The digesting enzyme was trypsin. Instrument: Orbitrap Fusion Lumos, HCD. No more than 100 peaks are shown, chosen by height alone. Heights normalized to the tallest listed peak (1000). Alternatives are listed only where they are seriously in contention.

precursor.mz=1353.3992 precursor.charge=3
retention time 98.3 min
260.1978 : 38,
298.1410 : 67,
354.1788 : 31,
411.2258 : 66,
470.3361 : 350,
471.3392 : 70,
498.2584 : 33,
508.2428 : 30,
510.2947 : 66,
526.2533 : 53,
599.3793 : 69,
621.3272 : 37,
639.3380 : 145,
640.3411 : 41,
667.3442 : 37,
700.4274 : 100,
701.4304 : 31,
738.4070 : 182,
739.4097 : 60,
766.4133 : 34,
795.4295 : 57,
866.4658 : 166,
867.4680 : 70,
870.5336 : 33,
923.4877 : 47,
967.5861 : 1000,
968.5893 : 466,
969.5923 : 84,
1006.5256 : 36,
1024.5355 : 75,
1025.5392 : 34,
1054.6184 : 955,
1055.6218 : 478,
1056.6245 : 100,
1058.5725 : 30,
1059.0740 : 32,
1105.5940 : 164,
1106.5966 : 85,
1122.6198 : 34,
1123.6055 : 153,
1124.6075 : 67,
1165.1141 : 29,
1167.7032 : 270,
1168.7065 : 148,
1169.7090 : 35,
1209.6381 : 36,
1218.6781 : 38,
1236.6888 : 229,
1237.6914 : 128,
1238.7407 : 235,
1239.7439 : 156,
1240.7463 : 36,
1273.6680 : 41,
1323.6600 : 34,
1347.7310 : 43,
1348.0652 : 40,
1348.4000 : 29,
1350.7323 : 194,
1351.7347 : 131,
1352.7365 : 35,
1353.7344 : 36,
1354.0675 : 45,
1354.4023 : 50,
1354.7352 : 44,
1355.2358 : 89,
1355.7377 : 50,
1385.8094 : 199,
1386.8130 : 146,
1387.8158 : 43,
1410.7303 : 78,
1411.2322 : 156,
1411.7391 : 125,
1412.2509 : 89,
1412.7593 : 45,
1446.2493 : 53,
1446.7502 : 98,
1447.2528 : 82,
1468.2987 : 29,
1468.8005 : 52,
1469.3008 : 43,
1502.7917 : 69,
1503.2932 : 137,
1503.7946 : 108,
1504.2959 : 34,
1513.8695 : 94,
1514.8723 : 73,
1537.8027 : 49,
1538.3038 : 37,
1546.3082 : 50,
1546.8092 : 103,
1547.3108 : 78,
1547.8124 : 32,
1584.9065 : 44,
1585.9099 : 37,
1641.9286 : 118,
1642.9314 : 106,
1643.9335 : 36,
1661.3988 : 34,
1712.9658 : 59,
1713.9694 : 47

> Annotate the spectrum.
260.1978 → y2
298.1410 → internal-PEA
354.1788 → internal-PQQ
411.2258 → internal-PEAI
470.3361 → y4
471.3392 → y4 iso1
498.2584 → a5
508.2428 → b5-H2O
510.2947 → internal-PEAIV
526.2533 → b5
599.3793 → y5
621.3272 → b6-H2O
639.3380 → b6
640.3411 → b6 iso1
667.3442 → internal-PQQLAE
700.4274 → y6
701.4304 → y6 iso1
738.4070 → b7
739.4097 → b7 iso1
795.4295 → b8
866.4658 → b9
867.4680 → b9 iso1
870.5336 → y8
923.4877 → b10
967.5861 → y9
968.5893 → y9 iso1
969.5923 → y9 iso2
1006.5256 → b11-H2O
1024.5355 → b11
1025.5392 → b11 iso1
1054.6184 → y10
1055.6218 → y10 iso1
1056.6245 → y10 iso2
1105.5940 → b12-H2O
1106.5966 → b12-H2O iso1
1123.6055 → b12
1124.6075 → b12 iso1
1167.7032 → y11
1168.7065 → y11 iso1
1169.7090 → y11 iso2
1218.6781 → b13-H2O
1236.6888 → b13
1237.6914 → b13 iso1
1238.7407 → y12
1239.7439 → y12 iso1
1240.7463 → y12 iso2
1347.7310 → p-NH3+++
1348.0652 → p-NH3+++ iso1
1348.4000 → p-NH3+++ iso2
1350.7323 → b14
1351.7347 → b14 iso1
1352.7365 → b14 iso2
1353.7344 → b14 iso3
1385.8094 → y13
1386.8130 → y13 iso1
1387.8158 → y13 iso2
1468.2987 → y28++
1468.8005 → y28++ iso1
1469.3008 → y28++ iso2
1513.8695 → y14
1514.8723 → y14 iso1
1584.9065 → y15
1585.9099 → y15 iso1
1641.9286 → y16
1642.9314 → y16 iso1
1643.9335 → y16 iso2
1712.9658 → y17
1713.9694 → y17 iso1

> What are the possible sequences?
EVPEAIVGAGTVLNPQQLAEVTEAGAQFAISPGLTEPLLK
Posterior probability: 0.99

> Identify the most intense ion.
The signal at m/z 967.5861 is annotated y9: the last 9 residues (PGLTEPLLK), charge 1+.